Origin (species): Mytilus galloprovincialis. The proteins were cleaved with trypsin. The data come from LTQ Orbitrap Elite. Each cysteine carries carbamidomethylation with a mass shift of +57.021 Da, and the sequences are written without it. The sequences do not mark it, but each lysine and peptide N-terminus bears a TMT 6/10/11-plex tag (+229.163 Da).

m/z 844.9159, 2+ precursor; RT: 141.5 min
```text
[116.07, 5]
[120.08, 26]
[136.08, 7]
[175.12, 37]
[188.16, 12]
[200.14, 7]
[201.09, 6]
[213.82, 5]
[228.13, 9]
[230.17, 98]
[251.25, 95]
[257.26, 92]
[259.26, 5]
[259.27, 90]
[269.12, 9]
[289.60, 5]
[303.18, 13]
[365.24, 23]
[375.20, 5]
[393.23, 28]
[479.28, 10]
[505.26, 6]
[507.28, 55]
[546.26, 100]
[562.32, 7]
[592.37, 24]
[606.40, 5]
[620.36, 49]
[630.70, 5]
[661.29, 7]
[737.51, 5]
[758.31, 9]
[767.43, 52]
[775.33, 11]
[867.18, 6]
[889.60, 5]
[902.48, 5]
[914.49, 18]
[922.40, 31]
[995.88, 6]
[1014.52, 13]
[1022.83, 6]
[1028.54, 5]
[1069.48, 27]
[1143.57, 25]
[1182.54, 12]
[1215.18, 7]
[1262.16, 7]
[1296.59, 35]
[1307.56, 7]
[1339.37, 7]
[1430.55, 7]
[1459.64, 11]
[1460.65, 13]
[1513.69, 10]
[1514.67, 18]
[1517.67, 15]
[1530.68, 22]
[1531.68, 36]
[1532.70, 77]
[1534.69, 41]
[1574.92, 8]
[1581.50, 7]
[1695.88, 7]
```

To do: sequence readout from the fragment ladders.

Given a precursor m/z of 844.9159 and a charge of 2+, the neutral mass equals 1687.817 Da.

For the y series, read from the C-terminus and start from water plus a proton (19.018):
y1 175.12: +156.10 = R
y3 375.20: +200.08 = perhaps A + E (order unknown)
y5 546.26: +171.06 = perhaps G + N (order unknown)
y6 661.29: +115.03 = D
y7 775.33: +114.04 = N
y8 922.40: +147.07 = F
y9 1069.48: +147.08 = F
y11 1296.59: +227.11 = perhaps L/I + N, or Q + V (order unknown)
Taking the last y ion from MH+ leaves 392.23 = Y with the terminal +229.16

b series read N-terminus first; origin at a proton (1.007):
b1 393.23: +392.22 = Y with the terminal +229.16
b2 507.28: +114.05 = N
b3 620.36: +113.08 = L/I
b4 767.43: +147.07 = F
b5 914.49: +147.06 = F
b6 1028.54: +114.05 = N
b7 1143.57: +115.03 = D

Together the steps give YNLFFND<171.06><200.08>R, with each open stretch written as its mass. L is written for L/I.

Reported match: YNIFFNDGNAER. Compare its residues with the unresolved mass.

GN accounts for the 171.06 gap (calc. 171.064).
AE accounts for the 200.08 gap (calc. 200.080).
The whole peptide comes to 1687.816 Da, against 1687.817 measured.

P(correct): 0.99
Peak identities:
120.08  imm F
136.08  imm Y
175.12  y1
200.14  int(NI-CO)
201.09  int(AE)
228.13  int(NI)
230.17  tag ion
365.24  a1
375.20  y3
393.23  b1
479.28  a2
507.28  b2
546.26  y5
592.37  a3
620.36  b3
661.29  y6
758.31  y7-NH3
767.43  b4
775.33  y7
914.49  b5
922.40  y8
1028.54  b6
1069.48  y9
1143.57  b7
1296.59  y11